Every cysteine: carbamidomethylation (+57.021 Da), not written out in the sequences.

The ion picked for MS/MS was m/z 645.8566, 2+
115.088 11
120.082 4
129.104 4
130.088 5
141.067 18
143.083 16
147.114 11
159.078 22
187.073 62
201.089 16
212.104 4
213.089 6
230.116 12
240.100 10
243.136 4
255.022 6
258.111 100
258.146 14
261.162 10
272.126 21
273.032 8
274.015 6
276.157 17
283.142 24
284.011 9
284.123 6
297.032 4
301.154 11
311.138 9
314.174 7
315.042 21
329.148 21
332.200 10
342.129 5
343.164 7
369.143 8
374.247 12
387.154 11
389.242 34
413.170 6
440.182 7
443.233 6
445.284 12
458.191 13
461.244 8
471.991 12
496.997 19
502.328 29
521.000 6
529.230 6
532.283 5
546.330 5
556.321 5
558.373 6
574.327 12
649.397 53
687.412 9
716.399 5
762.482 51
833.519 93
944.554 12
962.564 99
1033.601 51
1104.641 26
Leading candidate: ADAAEALFLLEK
P(correct): 0.99
Alternatives: none
Elemental formula: C59H95N13O19; Monoisotopic mass: 1289.6867 Da; Error: +9.2 ppm; Protein match: Protein tyrosine phosphatase domain-containing protein 1 (PTPDC1, A2A3K4); Position in protein: 668-679; Species: Homo sapiens; Residues the ladder does not order: A1-D2
Identified fragments: 147.114 is y1 | 276.157 is y2 | 389.242 is y3 | 502.328 is y4 | 649.397 is y5 | 762.482 is y6 | 833.519 is y7 | 962.564 is y8 | 1033.601 is y9 | 1104.641 is y10 | 187.073 is b2 | 258.111 is b3 | 329.148 is b4 | 458.191 is b5 | 529.230 is b6 | 129.104 is y1-H2O | 130.088 is y1-NH3 | 258.146 is y2-H2O | 944.554 is y8-H2O | 240.100 is b3-H2O | 311.138 is b4-H2O | 440.182 is b5-H2O | 159.078 is a2 | 230.116 is a3 | 301.154 is a4 | 115.088 is internal-AA-CO | 143.083 is internal-AA | 201.089 is internal-AE | 243.136 is internal-LE | 261.162 is internal-LF | 272.126 is internal-AAE | 314.174 is internal-EAL | 332.200 is internal-ALF | 343.164 is internal-AAEA | 374.247 is internal-LFL | 387.154 is internal-DAAE | 445.284 is internal-ALFL | 461.244 is internal-EALF | 120.082 is imm. F

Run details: Species of origin: Homo sapiens. Cleavage enzyme: trypsin. Tandem mass spectra were obtained by HCD.